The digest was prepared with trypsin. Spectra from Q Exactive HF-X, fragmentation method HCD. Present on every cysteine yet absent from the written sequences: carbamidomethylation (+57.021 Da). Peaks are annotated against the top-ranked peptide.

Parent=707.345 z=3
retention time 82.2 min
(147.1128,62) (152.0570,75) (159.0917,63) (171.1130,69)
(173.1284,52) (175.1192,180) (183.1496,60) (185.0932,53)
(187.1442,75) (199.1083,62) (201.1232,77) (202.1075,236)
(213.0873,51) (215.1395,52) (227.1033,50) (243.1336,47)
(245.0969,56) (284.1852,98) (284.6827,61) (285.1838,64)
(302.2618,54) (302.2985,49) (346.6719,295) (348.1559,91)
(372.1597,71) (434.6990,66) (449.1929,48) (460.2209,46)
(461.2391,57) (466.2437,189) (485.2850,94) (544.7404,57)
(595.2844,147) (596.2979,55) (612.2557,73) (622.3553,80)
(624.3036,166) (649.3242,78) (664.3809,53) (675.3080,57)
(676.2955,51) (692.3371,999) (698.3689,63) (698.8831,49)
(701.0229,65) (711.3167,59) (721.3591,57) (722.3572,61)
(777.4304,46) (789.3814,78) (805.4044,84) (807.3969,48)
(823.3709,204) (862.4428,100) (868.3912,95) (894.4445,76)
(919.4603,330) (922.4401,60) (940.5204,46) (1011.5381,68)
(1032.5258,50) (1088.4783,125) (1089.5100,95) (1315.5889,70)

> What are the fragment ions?
- y1 +R, 175.12
- y4 +GFS, 466.24
- y5 +E, 595.28
- y6 +P, 692.34
- y6²⁺, 346.67
- y8 +GL, 862.44
- y9 +G, 919.46
- b2 +SP, 185.09
- b3 +Y, 348.16
- b4 +I, 461.24
- b5 +Y, 624.30
- b6 +P, 721.36
- b7 +M[+15.9949], 868.39
- b9 +YG, 1088.48
- y6-NH3, 675.31
- int GL, 171.11
- int PE-CO, 199.11
- int PE, 227.10
- int PM[+15.9949], 245.10

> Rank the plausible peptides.
SPYIYPM[+15.9949]YGLGGLPEGFSR, confident, 99%

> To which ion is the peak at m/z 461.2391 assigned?
Ion b4 is the peak at m/z 461.2391: the first 4 residues (SPYI), charge 1+.

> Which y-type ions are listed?
y1, y4, y5, y6, y8 and y9.

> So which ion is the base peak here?
m/z 692.3371 is labelled y6, which refers to the last 6 residues (PEGFSR), charge 1+.